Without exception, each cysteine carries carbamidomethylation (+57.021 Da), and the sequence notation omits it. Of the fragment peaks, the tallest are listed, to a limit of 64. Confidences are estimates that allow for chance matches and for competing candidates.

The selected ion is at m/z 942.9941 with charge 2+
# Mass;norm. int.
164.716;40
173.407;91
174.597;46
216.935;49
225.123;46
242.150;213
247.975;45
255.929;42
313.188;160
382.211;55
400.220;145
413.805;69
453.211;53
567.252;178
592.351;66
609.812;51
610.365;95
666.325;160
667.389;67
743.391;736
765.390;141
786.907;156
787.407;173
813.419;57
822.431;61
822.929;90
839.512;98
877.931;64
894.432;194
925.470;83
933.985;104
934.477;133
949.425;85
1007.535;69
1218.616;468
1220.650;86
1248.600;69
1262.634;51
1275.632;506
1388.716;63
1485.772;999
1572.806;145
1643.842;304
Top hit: LQASPLGPNLEVVNYRD
Certainty: high
Alternative assignments: nothing close
Chemical formula: C83H133N23O27 | Calculated monoisotopic mass: 1883.9741 Da | Precursor mass error: -0.3 ppm | Intensity explained: 83% | Backbone bonds with an ion: 11 of 16 | From protein: N,N-dimethylformamidase beta subunit-like C-terminal domain-containing protein (FEAC_25180, A0A0D8FRJ6) | Protein positions: 346-362 | Specificity: one end was not made by the enzyme | Residues whose order the peaks leave open: L1-Q2, P8-L10, Y15-D17
Peak annotations: 453.211 (y3) | 567.252 (y4) | 666.325 (y5) | 765.390 (y6) | 894.432 (y7) | 1218.616 (y10) | 609.812 (y10++) | 1275.632 (y11) | 1388.716 (y12) | 1485.772 (y13) | 743.391 (y13++) | 1572.806 (y14) | 786.907 (y14++) | 1643.842 (y15) | 822.431 (y15++) | 242.150 (b2) | 313.188 (b3) | 400.220 (b4) | 813.419 (y15-H2O++) | 225.123 (b2-NH3) | 382.211 (b4-H2O) | 592.351 (b6-H2O) | 933.985 (precursor-H2O++) | 934.477 (precursor-NH3++) | 787.407 (y14++ iso1) | 822.929 (y15++ iso1)

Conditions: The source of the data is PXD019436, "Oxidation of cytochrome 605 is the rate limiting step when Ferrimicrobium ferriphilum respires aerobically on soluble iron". Species of origin: Ferrimicrobium acidiphilum DSM 19497. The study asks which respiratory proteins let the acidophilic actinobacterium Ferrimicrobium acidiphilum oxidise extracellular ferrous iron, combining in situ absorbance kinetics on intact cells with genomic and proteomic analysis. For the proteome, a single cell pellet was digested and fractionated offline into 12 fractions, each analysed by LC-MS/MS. Experimental condition: strain: DSM 19497; material: cells. The protease here was trypsin. Mass spectrometer Orbitrap Fusion, fragmentation HCD.